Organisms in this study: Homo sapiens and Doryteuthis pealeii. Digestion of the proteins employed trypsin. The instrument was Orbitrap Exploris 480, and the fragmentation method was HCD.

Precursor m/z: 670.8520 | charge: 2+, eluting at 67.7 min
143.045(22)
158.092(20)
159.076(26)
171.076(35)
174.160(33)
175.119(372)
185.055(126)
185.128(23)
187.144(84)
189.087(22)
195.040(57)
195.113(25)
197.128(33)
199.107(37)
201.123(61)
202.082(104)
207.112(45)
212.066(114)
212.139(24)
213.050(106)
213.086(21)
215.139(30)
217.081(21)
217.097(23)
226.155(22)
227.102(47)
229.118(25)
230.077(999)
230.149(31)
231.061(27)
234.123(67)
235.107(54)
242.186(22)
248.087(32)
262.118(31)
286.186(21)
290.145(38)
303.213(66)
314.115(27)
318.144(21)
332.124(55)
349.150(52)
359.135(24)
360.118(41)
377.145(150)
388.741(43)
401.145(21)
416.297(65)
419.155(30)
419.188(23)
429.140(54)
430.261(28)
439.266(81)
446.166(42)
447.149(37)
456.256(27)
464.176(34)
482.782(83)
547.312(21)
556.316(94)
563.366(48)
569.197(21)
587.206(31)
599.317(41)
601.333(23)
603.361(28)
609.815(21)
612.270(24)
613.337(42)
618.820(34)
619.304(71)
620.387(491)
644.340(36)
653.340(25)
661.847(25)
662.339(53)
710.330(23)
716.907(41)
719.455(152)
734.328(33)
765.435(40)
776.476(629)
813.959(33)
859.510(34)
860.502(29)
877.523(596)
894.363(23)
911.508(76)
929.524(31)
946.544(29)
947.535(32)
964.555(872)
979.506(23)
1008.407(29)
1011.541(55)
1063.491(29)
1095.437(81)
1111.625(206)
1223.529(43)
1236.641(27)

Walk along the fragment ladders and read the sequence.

With m/z 670.8520 and charge 2+, the precursor has a neutral mass of 1339.689 Da.

Beginning at water plus a proton (19.018), read the y ions from the C-terminus:
y1 175.119: +156.101 = R
y2 303.213: +128.094 = K
y3 416.297: +113.084 = L/I
y4 563.366: +147.069 = F
y5 620.387: +57.021 = G
y6 719.455: +99.068 = V
y7 776.476: +57.021 = G
y8 877.523: +101.047 = T
y9 964.555: +87.032 = S
y10 1111.625: +147.070 = F
Delta (MH+ - last y): 229.07 = possibly D + N

The b-ion series, read from the N-terminus, with a start of 1.007 (one proton):
b2 230.077: +229.070 = possibly D + N
b3 377.145: +147.068 = F
b4 464.176: +87.031 = S

Result: <229.070>FSTGVGFLKR, incomplete where a mass is shown. Any L could be I.

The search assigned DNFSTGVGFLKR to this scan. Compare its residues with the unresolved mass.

229.070: DN, 229.070 by calculation
The whole peptide comes to 1339.688 Da, against 1339.689 measured.

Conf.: firm, 99%
Annotation: 158.092 (y1-NH3+), 159.076 (TG internal), 171.076 (ST-H2O internal), 175.119 (y1+), 189.087 (ST internal), 202.082 (a2+), 207.112 (FS-CO internal), 212.066 (b2-H2O+), 213.050 (b2-NH3+), 217.097 (FS-H2O internal), 230.077 (b2+), 234.123 (NF-CO internal), 235.107 (FS internal), 242.186 (LK internal), 262.118 (NF internal), 286.186 (y2-NH3+), 303.213 (y2+), 349.150 (a3+), 359.135 (b3-H2O+), 360.118 (b3-NH3+), 377.145 (b3+), 388.741 (y7++), 416.297 (y3+), 430.261 (y8-H2O++), 439.266 (y8++), 446.166 (b4-H2O+), 447.149 (b4-NH3+), 464.176 (b4+), 482.782 (y9++), 547.312 (y10-H2O++), 556.316 (y10++), 563.366 (y4+), 603.361 (y5-NH3+), 613.337 (y11++), 620.387 (y5+), 661.847 (precursor-H2O++), 662.339 (precursor-NH3++), 719.455 (y6+), 776.476 (y7+), 859.510 (y8-H2O+), 860.502 (y8-NH3+), 877.523 (y8+), 946.544 (y9-H2O+), 947.535 (y9-NH3+), 964.555 (y9+), 1111.625 (y10+)